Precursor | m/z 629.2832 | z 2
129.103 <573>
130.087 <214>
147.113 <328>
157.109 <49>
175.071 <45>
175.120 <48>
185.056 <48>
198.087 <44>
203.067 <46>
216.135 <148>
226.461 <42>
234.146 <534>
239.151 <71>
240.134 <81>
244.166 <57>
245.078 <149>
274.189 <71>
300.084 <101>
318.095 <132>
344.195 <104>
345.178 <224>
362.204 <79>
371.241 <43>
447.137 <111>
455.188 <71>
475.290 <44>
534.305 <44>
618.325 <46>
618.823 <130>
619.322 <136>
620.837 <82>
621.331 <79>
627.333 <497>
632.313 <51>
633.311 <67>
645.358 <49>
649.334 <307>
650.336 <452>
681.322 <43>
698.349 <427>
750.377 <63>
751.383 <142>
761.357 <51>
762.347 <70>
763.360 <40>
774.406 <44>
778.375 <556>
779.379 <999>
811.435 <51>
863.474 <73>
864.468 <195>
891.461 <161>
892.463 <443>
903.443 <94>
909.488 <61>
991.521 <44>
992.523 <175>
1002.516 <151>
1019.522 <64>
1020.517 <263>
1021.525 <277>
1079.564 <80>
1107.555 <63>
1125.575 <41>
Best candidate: DSDELPENNPK, probability 99%
Molecular formula: C51H80N14O23
Precursor error: -0.2 ppm
Backbone bonds with an ion: 6 of 10
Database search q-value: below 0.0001
Measured neutral mass: 1256.552 Da
Fragment annotation:
129.103 <573> y1-H2O
130.087 <214> y1-NH3
147.113 <328> y1
157.109 <49> none
175.071 <45> a2
175.120 <48> none
185.056 <48> b2-H2O
198.087 <44> none
203.067 <46> b2
216.135 <148> none
226.461 <42> none
234.146 <534> none
239.151 <71> none
240.134 <81> none
244.166 <57> y2
245.078 <149> none
274.189 <71> none
300.084 <101> b3-H2O
318.095 <132> b3
344.195 <104> none
345.178 <224> none
362.204 <79> none
371.241 <43> none
447.137 <111> b4
455.188 <71> none
475.290 <44> none
534.305 <44> none
618.325 <46> none
618.823 <130> none
619.322 <136> none
620.837 <82> none
621.331 <79> none
627.333 <497> none
632.313 <51> none
633.311 <67> none
645.358 <49> none
649.334 <307> none
650.336 <452> none
681.322 <43> y6-NH3
698.349 <427> y6
750.377 <63> none
751.383 <142> none
761.357 <51> none
762.347 <70> none
763.360 <40> none
774.406 <44> none
778.375 <556> none
779.379 <999> none
811.435 <51> y7
863.474 <73> none
864.468 <195> none
891.461 <161> none
892.463 <443> none
903.443 <94> none
909.488 <61> none
991.521 <44> none
992.523 <175> none
1002.516 <151> none
1019.522 <64> none
1020.517 <263> none
1021.525 <277> none
1079.564 <80> none
1107.555 <63> none
1125.575 <41> none

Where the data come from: Proteins were digested with trypsin. The data were collected using HCD fragmentation.